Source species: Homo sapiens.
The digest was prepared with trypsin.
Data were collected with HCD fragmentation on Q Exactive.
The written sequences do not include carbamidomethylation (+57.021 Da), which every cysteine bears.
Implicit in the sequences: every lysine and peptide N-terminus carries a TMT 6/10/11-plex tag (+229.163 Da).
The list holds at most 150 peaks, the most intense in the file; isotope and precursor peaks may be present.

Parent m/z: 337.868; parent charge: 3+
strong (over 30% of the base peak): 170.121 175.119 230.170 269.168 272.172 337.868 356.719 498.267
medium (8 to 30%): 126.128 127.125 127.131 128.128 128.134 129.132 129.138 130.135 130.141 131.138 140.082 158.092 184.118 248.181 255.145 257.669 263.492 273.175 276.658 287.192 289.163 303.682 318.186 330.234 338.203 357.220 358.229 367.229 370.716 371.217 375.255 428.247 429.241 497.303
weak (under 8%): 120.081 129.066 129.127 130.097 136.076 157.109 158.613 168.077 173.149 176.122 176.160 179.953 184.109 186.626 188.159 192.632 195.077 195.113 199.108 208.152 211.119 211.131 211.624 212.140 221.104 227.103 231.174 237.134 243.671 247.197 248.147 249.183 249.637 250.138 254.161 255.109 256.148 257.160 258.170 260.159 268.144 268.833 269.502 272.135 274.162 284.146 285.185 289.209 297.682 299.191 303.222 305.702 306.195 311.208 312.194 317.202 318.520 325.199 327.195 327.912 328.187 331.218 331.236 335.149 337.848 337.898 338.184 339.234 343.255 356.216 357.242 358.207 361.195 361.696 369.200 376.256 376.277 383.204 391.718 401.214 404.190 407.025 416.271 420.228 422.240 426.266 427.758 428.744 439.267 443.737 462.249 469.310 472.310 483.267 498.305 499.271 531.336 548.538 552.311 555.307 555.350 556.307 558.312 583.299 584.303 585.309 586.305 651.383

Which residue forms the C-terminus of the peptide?
Arginine, R.

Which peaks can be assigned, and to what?
y1 +R 175.119
y2 +P 272.172
y3 +E 401.214
y4 +P 498.267
y4(2+) 249.637
b1 +G 287.192
b2 +A 358.229
b3(2+) +R 257.669
b4(2+) +P 306.195
b5(2+) +E 370.716
y1-18 157.109
y1-17 158.092
y2-18 254.161
y2-17 255.145
y3-18 383.204
b3-17 497.303
b4-17(2+) 297.682
a2 330.234
precursor(3+) 337.868
int(ARP) 325.199
tag ion 230.170
reporter ion 126.128
reporter ion 127.125
reporter ion 127.131
reporter ion 128.128
reporter ion 128.134
reporter ion 129.127
reporter ion 129.132
reporter ion 129.138
reporter ion 130.135
reporter ion 130.141
reporter ion 131.138
y1 M+1 176.122
tag ion M+1 231.174
y4(2+) M+1 250.138
y2-17 M+1 256.148
b3(2+) M+1 258.170
y2 M+1 273.175
a2 M+1 331.236
precursor(3+) M+1 338.203
b5(2+) M+1 371.217
b3-17 M+1 498.305
y4 M+1 499.271

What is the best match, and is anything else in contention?
GARPEPR
Estimated confidence: almost certain, 99%
Other candidates: none

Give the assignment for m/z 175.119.
m/z 175.119: y1, the last residue (R), charge 1+.

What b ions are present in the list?
b1, b2, b3, b4 and b5.

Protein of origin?
Lipase maturation factor 1 (LMF1, Q96S06), residues 352 to 358.